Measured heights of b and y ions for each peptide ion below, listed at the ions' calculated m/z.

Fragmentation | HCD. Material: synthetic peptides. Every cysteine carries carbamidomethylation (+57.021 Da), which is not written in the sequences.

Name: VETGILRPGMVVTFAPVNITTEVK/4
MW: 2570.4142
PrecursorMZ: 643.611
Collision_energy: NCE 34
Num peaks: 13
147.113 15 y1
229.118 41 b2
246.181 29 y2
330.166 12 b3
375.224 9 y3
387.187 8 b4
476.271 32 y4
500.271 4 b5
577.319 100 y5
577.324 100 b11++
660.364 5 y12++
677.382 13 b13++
884.495 11 b17++

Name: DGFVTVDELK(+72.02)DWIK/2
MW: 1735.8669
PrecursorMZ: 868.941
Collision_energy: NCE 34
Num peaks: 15
147.113 13 y1
173.056 8 b2
260.197 11 y2
320.124 100 b3
419.193 10 b4
446.276 25 y3
520.240 7 b5
561.303 33 y4
761.419 29 y5
874.503 18 y6
1003.546 21 y7
1118.573 65 y8
1217.641 39 y9
1318.689 65 y10
1417.757 13 y11

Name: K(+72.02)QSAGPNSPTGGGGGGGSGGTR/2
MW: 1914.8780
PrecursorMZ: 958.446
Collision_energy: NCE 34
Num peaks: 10
175.119 18 y1
329.182 35 b2
416.214 30 b3
876.392 24 y12
1074.492 100 y14
1161.524 33 y15
1372.620 37 y17
1429.641 25 y18
1500.679 18 y19
1587.711 15 y20

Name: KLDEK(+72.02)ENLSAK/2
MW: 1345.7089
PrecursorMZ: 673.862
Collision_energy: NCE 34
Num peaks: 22
147.113 54 y1
218.150 35 y2
242.186 17 b2
305.182 46 y3
357.213 17 b3
418.266 15 y4
465.232 5 b7++
486.256 6 b4
521.774 7 b8++
532.309 23 y5
565.290 3 b9++
661.352 26 y6
686.372 10 b5
815.415 16 b6
861.468 29 y7
929.457 29 b7
990.510 31 y8
1042.542 17 b8
1105.537 100 y9
1129.573 15 b9
1200.611 16 b10
1218.621 67 y10

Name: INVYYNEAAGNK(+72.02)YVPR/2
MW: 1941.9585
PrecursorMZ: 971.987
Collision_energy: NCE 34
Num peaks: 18
175.119 24 y1
228.134 100 b2
272.172 50 y2
327.203 45 b3
371.240 13 y3
490.266 4 b4
534.303 10 y4
653.329 2 b5
734.420 5 y5
848.462 6 y6
905.484 41 y7
976.521 39 y8
1038.489 2 b9
1047.558 51 y9
1176.601 22 y10
1290.644 48 y11
1453.707 48 y12
1616.770 26 y13

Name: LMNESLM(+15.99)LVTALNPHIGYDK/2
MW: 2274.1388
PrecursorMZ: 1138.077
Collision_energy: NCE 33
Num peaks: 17
147.113 16 y1
245.132 15 b2
262.140 8 y2
359.175 15 b3
482.225 46 y4
488.217 12 b4
575.249 7 b5
595.309 34 y5
732.367 24 y6
829.420 100 y7
943.463 27 y8
1056.547 22 y9
1127.584 24 y10
1228.632 66 y11
1327.700 43 y12
1440.785 18 y13
1587.820 14 y14

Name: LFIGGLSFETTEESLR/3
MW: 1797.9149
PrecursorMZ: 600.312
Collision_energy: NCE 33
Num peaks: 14
175.119 63 y1
261.160 100 b2
288.203 10 y2
374.244 8 b3
375.235 21 y3
488.287 13 b5
504.278 33 y4
633.320 18 y5
684.836 12 y12++
734.368 17 y6
835.416 31 y7
964.458 17 y8
1111.527 11 y9
1198.559 9 y10

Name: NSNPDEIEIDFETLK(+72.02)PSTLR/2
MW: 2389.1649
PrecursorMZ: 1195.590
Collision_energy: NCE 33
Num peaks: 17
175.119 27 y1
202.082 23 b2
316.125 9 b3
573.336 100 y5
657.247 9 b6
770.332 6 b7
773.452 42 y6
886.536 15 y7
899.374 6 b8
987.583 32 y8
1116.626 23 y9
1263.694 45 y10
1378.721 61 y11
1491.805 39 y12
1620.848 58 y13
1733.932 20 y14
1862.975 6 y15